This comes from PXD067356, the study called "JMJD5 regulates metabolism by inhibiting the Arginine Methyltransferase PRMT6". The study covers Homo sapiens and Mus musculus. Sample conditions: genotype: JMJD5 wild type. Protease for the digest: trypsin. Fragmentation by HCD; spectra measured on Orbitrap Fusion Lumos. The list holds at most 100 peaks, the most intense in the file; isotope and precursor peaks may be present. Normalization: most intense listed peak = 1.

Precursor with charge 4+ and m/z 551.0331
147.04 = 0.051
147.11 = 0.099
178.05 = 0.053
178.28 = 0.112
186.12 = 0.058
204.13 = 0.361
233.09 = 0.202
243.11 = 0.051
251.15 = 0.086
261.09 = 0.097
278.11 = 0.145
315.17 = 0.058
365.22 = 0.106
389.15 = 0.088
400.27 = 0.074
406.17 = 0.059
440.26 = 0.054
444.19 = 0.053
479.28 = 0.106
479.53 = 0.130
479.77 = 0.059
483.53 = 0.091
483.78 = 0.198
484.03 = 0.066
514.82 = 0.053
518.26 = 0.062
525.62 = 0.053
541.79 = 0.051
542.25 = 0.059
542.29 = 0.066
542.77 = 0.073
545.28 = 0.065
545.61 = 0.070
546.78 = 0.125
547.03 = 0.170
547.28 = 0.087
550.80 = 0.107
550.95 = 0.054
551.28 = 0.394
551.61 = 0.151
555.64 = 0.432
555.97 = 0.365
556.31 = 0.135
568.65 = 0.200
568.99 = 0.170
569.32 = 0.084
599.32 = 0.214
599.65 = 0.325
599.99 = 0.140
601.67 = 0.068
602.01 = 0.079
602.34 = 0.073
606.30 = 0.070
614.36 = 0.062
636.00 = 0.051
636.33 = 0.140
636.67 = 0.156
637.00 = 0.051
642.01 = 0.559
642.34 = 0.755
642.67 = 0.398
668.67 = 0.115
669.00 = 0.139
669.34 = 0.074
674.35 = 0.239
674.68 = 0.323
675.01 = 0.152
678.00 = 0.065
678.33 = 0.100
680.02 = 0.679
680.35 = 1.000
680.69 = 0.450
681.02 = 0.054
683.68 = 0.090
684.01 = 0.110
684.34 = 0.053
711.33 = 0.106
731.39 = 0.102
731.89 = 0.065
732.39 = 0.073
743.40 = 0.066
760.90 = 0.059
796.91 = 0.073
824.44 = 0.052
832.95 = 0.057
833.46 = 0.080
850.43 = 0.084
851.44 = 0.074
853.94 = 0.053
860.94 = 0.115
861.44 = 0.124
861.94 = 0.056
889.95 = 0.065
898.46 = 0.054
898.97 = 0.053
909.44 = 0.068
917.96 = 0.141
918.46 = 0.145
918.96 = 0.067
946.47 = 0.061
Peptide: YNQMPVRHSRNLQLMEGK (highly likely, 90%)
Modifications: none
Molecular formula: C93H153N31O27S2
Explained intensity: 52%
Bond coverage: 6 of 17
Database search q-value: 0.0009
Source protein: Breast cancer type 1 susceptibility protein (BRCA1, P38398)
Protein's organism: Homo sapiens
What each peak is: y1 at 147.11 | y2-H2O at 186.12 | y2 at 204.13 | b2-NH3 at 261.09 | b2 at 278.11 | y3-H2O at 315.17 | b3-NH3 at 389.15 | b3 at 406.17 | p-NH3 4+ at 546.78 | p-NH3 4+ isotope at 547.03 | p-NH3 4+ 2nd isotope at 547.28 | y14 3+ at 555.64 | y14 3+ isotope at 555.97 | y14 3+ 2nd isotope at 556.31 | y15 3+ at 599.32 | y15 3+ isotope at 599.65 | y15 3+ 2nd isotope at 599.99 | y16 3+ at 642.01 | y16 3+ isotope at 642.34 | y16 3+ 2nd isotope at 642.67 | y17 3+ at 680.02 | y17 3+ isotope at 680.35 | y17 3+ 2nd isotope at 680.69 | y17 3+ 3rd isotope at 681.02 | y14-NH3 2+ at 824.44 | y14 2+ at 832.95 | y14 2+ isotope at 833.46 | b14-NH3 2+ at 860.94 | b14-NH3 2+ isotope at 861.44 | b14-NH3 2+ 2nd isotope at 861.94